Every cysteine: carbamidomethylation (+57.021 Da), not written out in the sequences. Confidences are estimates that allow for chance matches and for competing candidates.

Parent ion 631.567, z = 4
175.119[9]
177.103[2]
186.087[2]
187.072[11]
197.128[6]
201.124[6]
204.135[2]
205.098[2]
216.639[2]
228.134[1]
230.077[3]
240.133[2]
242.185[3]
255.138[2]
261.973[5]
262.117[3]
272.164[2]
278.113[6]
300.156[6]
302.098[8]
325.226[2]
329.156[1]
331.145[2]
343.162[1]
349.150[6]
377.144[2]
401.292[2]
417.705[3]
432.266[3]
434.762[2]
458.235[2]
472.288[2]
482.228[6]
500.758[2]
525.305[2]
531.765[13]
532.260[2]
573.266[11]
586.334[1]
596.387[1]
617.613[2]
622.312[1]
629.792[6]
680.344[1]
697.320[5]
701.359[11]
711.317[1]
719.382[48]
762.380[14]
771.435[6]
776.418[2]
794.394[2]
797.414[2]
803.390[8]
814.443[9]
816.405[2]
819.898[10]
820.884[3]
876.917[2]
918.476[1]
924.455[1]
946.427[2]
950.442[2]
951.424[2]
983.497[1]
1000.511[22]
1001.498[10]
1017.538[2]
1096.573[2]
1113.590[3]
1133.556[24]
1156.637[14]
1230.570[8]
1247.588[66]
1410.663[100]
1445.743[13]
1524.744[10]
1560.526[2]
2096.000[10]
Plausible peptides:
1. DALKPVFNDLYNAVEDGTETRR (almost certain)
Mods: none; Theoretical neutral mass: 2522.2401 Da; Explained intensity: 77%; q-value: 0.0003; Protein match: Ketol-acid reductoisomerase, mitochondrial (BJF96_g7234, A0A2J8BXJ1)
Fragment annotation: 1410.663 [y12], 1247.588 [y11], 719.382 [y6], 1133.556 [y10], 1000.511 [b9], 762.380 [y13^2+], 531.765 [y9^2+], 187.072 [b2], 701.359 [y6-18], 573.266 [internal PVFND], 819.898 [y14^2+], 2096.000 [y18], 175.119 [y1], 302.098 [internal EDG], 1230.570 [y11-17], 278.113 [internal YN], 771.435 [b7], 300.156 [b3], 482.228 [y8^2+], 349.150 [internal YNA], 197.128 [internal PV], 697.320 [y12-17^2+], 417.705 [y7^2+], 432.266 [y3], 1113.590 [b10], 262.117 [internal FN], 242.185 [internal LK], 230.077 [internal ND], 186.087 [internal NA], 325.226 [internal KPV], 946.427 [y8-17], 876.917 [y15^2+], 272.164 [a3], 216.639 [y3^2+], 500.758 [b9^2+], 377.144 [internal FND], 950.442 [y16^2+], 525.305 [b5], 1096.573 [b10-17], 816.405 [y7-18], 983.497 [b9-17], 343.162 [internal NDL]

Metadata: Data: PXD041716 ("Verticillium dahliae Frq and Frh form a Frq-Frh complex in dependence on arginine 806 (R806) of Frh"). Sample origin: Verticillium dahliae JR2. Conditions of this sample: strain: JR2; material: mycelium; medium: simulated xylem medium; time: 2 days; extract: GFP pull-down eluate. Proteolysis was carried out with trypsin. Spectrometer: Q Exactive HF. Where isotope peaks gave a fragment's charge, it was converted to its singly charged m/z.